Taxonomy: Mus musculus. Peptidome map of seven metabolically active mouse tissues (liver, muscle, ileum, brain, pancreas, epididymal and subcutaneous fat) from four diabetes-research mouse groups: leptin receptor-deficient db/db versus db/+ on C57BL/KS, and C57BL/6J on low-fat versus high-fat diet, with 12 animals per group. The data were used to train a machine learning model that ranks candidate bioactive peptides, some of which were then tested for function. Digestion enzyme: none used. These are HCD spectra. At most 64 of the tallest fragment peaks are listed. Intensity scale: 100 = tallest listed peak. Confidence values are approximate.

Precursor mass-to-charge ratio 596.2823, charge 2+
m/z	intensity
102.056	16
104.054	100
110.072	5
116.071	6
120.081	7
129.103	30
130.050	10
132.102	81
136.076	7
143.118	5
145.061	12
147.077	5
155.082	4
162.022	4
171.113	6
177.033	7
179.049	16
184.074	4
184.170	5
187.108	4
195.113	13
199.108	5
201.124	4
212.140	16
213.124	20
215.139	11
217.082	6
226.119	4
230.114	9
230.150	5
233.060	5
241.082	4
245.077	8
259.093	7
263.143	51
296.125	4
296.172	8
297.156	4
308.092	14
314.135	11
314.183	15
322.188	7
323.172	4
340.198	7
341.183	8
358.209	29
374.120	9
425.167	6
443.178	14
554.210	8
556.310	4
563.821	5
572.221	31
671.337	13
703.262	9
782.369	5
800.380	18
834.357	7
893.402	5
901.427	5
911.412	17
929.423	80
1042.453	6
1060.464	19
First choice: KTQPTDEEML, almost certain
Elemental formula: C49H82N12O20S | Calculated monoisotopic mass: 1190.5489 Da | Precursor error: +1.0 ppm | Explained intensity: 73% | Species: Mus musculus | Observed mass: 1190.550 Da
Marked peaks:
132.102 y1+
263.143 y2+
834.357 y7+
230.150 b2+
358.209 b3+
556.310 b5+
671.337 b6+
800.380 b7+
929.423 b8+
1060.464 b9+
212.140 b2-H2O+
213.124 b2-NH3+
340.198 b3-H2O+
341.183 b3-NH3+
782.369 b7-H2O+
911.412 b8-H2O+
1042.453 b9-H2O+
901.427 a8+
171.113 internal-PT-CO
199.108 internal-PT
217.082 internal-TD
226.119 internal-QP
230.114 internal-TQ
241.082 internal-EE-H2O
245.077 internal-DE
259.093 internal-EE
296.125 internal-PTD-H2O
314.135 internal-PTD
374.120 internal-DEE
443.178 internal-PTDE
572.221 internal-PTDEE
703.262 internal-PTDEEM
102.056 E immonium
104.054 M immonium